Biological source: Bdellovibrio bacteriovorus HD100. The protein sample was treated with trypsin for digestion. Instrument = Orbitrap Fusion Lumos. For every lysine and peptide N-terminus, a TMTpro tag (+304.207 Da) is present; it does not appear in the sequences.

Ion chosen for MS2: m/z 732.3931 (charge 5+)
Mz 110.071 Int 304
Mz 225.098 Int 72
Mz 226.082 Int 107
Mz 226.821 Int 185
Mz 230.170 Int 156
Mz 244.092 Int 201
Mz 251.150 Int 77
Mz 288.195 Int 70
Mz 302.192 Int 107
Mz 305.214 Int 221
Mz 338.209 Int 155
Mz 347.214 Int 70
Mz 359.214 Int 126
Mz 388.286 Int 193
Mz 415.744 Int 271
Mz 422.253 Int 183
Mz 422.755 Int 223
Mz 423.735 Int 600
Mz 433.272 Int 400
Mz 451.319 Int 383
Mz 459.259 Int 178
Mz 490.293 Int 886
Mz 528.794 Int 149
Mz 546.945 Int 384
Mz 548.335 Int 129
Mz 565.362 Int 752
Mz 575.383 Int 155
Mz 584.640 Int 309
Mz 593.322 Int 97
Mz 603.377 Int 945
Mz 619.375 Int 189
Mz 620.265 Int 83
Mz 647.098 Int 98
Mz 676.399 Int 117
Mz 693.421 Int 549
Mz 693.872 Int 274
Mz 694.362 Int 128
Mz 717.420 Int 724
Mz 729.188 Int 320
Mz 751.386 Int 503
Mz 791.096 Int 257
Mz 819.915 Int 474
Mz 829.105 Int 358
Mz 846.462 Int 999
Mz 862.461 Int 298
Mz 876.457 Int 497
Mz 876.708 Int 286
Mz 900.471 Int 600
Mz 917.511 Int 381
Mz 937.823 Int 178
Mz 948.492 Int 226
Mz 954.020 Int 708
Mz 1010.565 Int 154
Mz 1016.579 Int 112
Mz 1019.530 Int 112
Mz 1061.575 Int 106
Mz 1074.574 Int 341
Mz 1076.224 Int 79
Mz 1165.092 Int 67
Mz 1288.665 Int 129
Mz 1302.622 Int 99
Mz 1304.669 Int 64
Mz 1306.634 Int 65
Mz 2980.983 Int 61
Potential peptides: {"QGLNEIDVDAKDIHDNQQVSHQNK": "99%"}
Chemical formula: C137[13C]21H256N40[15N]6O52
Calculated monoisotopic mass: 3656.9328 Da
Precursor error: -1.0 ppm
Backbone bonds with an ion: 19 of 23
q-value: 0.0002
Source protein: Sec-independent protein translocase protein TatA (tatA, Q6ML26)
Protein's organism: Bdellovibrio bacteriovorus
Peak labels: 110.071 [immonium H]; 225.098 [internal SH]; 226.082 [internal NE-H2O]; 244.092 [internal NE]; 251.150 [internal IH]; 305.214 [intact tag]; 347.214 [y3++]; 415.744 [y4++]; 433.272 [b1+]; 451.319 [y1+]; 459.259 [y5++]; 490.293 [b2+]; 546.945 [y11+++]; 548.335 [y2-NH3+]; 565.362 [y2+]; 575.383 [a3+]; 584.640 [y12+++]; 603.377 [b3+]; 619.375 [internal DAK]; 676.399 [y3-NH3+]; 693.421 [y3+]; 693.872 [y9++]; 717.420 [b4+]; 751.386 [y10++]; 819.915 [y11++]; 829.105 [y16+++]; 846.462 [b5+]; 876.457 [y12++]; 900.471 [y18+++]; 917.511 [y5+]; 954.020 [b12++]; 1010.565 [b13++]; 1016.579 [y6+]; 1074.574 [b7+]; 1288.665 [b9+]